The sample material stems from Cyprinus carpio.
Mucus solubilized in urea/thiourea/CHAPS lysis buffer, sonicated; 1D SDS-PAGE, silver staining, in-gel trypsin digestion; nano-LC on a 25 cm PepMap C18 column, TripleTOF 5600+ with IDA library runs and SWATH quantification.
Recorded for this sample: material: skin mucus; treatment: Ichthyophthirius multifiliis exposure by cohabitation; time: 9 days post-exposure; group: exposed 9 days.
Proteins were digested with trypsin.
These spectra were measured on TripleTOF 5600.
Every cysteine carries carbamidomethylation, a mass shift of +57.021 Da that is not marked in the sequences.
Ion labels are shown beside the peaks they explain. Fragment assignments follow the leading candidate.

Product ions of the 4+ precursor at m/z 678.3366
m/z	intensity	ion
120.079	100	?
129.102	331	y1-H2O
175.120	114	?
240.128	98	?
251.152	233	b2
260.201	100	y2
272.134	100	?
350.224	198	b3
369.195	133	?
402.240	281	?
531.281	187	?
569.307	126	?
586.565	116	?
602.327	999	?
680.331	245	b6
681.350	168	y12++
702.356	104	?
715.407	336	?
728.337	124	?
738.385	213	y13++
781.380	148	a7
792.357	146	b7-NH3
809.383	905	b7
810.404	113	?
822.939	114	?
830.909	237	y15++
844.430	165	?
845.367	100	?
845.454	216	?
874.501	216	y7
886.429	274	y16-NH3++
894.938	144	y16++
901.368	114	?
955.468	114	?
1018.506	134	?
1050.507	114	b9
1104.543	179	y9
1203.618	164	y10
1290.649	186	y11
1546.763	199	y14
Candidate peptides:
* IHVSDQELQNANASVDDSRLEELK, probability 99%
PTMs: none
Chemical formula: C112H184N34O44
Precursor error: -1.2 ppm
Share of listed intensity explained: 53%
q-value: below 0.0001
Observed mass: 2709.317 Da
Order taken from the database: I1-H2, S4-Q6, S18-E22, L23-K24